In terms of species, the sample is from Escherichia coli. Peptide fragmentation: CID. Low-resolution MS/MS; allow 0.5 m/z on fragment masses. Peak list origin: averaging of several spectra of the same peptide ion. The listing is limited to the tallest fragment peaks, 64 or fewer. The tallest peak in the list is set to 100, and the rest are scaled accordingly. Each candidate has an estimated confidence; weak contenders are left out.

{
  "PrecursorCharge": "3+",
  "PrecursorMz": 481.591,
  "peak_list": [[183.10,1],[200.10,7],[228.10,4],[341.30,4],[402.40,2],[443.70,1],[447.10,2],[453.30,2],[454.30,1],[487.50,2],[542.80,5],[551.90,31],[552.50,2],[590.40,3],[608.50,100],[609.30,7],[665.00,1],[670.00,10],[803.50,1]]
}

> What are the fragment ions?
590.40 = y4, 803.50 = y7 +AAA, 487.50 = y9(2+) +GI, 551.90 = y10(2+) +E, 608.50 = y11(2+) +I, 228.10 = b2 +NL, 341.30 = b3 +I, 542.80 = y10-18(2+), 200.10 = a2

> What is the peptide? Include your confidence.
* NLIEGIAAAMHFR 99%